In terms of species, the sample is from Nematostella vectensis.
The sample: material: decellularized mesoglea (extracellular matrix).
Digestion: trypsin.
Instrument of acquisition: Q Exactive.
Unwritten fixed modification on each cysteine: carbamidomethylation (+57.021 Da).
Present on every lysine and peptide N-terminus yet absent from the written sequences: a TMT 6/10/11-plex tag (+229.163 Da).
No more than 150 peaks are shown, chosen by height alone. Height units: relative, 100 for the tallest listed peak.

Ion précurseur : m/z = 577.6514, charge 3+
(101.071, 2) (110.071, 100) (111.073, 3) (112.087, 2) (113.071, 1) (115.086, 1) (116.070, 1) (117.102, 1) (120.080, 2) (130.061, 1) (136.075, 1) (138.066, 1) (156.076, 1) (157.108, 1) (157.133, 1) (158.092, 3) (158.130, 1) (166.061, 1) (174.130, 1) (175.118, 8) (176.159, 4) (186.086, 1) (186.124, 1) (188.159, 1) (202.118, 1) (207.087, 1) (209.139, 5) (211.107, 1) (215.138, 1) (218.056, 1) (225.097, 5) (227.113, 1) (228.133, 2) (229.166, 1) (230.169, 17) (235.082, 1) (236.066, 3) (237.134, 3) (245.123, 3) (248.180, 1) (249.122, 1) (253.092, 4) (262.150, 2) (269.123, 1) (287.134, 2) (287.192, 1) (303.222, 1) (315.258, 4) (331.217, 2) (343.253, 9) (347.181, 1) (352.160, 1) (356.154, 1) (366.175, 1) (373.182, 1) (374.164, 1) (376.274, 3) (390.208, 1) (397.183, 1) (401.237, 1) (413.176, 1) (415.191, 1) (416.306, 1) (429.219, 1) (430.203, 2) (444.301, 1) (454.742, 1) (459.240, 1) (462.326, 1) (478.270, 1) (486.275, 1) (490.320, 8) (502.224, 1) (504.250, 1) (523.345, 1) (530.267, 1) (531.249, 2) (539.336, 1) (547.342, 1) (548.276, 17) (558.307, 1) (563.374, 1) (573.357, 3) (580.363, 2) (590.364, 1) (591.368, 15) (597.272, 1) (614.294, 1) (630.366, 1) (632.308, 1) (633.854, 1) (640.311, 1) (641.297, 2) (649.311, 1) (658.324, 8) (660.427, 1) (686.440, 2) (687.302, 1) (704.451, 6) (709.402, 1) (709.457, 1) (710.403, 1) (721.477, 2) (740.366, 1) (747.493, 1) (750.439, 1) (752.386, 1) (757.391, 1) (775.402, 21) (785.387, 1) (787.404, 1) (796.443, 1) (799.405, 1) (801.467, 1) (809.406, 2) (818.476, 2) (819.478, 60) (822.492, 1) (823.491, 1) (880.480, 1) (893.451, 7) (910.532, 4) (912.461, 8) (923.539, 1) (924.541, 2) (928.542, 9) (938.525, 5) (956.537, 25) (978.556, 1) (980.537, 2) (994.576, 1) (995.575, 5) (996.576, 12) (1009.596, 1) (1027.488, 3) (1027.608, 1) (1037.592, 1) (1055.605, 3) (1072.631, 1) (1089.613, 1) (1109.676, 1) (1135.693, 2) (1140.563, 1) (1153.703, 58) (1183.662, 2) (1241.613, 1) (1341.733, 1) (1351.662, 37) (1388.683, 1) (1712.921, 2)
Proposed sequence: IFTIDHVQTGQSR
Estimated confidence: almost certain
Alternative assignments: none in contention
Chemical formula: C73[13C]4H124N21[15N]O23 | Precursor mass error: +0.5 ppm | Intensity explained: 65% | Organism: Nematostella vectensis | Precursor neutral mass: 1729.932 Da
Explained peaks: 101.071 -> immonium Q; 110.071 -> immonium H; 111.073 -> immonium H 13C; 112.087 -> immonium R-NH3; 120.080 -> immonium F; 157.108 -> y1-H2O; 158.092 -> y1-NH3; 175.118 -> y1; 186.086 -> internal GQ; 209.139 -> internal HV-CO; 215.138 -> internal TI; 225.097 -> internal DH-CO; 228.133 -> internal VQ; 230.169 -> intact tag; 237.134 -> internal HV; 245.123 -> y2-NH3; 249.122 -> internal FT; 253.092 -> internal DH; 262.150 -> y2; 269.123 -> internal QTG-H2O; 287.134 -> internal QTG; 315.258 -> a1; 343.253 -> b1; 352.160 -> internal DHV; 366.175 -> internal IDH; 373.182 -> y3-NH3; 374.164 -> internal TGQS; 390.208 -> y3; 415.191 -> internal QTGQ; 429.219 -> y4-H2O; 430.203 -> y4-NH3; 462.326 -> a2; 490.320 -> b2; 530.267 -> y5-H2O; 531.249 -> y5-NH3; 548.276 -> y5; 563.374 -> a3; 573.357 -> b3-H2O; 591.368 -> b3; 633.854 -> b9-H2O++; 658.324 -> y6-H2O; 686.440 -> b4-H2O; 704.451 -> b4; 757.391 -> y7-H2O; 775.402 -> y7; 801.467 -> b5-H2O; 819.478 -> b5; 912.461 -> y8; 928.542 -> a6; 938.525 -> b6-H2O; 956.537 -> b6; 1027.488 -> y9; 1027.608 -> a7; 1037.592 -> b7-H2O; 1055.605 -> b7; 1140.563 -> y10; 1183.662 -> b8; 1241.613 -> y11; 1341.733 -> b10; 1388.683 -> y12